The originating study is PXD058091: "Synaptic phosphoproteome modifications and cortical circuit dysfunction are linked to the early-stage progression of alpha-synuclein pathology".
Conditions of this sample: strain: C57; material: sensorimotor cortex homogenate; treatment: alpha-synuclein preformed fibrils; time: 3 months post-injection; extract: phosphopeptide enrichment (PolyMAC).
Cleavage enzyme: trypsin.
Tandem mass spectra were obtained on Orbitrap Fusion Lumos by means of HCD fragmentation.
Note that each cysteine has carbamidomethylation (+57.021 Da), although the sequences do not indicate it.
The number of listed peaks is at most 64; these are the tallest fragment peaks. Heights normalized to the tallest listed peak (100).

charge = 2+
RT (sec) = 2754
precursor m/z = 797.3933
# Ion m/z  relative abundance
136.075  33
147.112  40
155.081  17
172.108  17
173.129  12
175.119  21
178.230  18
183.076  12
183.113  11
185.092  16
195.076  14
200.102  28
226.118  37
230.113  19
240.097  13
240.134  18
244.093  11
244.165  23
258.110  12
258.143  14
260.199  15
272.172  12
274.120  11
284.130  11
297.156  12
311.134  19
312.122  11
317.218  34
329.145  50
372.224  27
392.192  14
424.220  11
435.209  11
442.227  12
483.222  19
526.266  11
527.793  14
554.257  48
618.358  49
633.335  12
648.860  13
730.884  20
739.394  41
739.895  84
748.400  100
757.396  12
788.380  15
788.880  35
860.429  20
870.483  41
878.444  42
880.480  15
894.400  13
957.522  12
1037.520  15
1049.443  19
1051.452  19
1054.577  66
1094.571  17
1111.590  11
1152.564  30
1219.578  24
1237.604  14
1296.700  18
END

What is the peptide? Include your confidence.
{"QAELPNRS[Phospho]PGFGIK": "very high, 99%"}

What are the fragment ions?
y1 147.112 | internal PG 155.081 | a2 172.108 | b2-NH3 183.076 | b2 200.102 | y2 260.199 | b3-H2O 311.134 | b3-NH3 312.122 | y3 317.218 | b3 329.145 | b4-H2O 424.220 | b4 442.227 | y10-H3PO4²⁺ 527.793 | y6 618.358 | y11²⁺ 633.335 | y12-H3PO4²⁺ 648.860 | precursor-H3PO4²⁺ 748.400 | precursor-H2O²⁺ 788.380 | precursor-NH3²⁺ 788.880 | b8-H3PO4 878.444 | y9-H3PO4 957.522 | y10-H3PO4 1054.577 | y10 1152.564 | y12-H3PO4 1296.700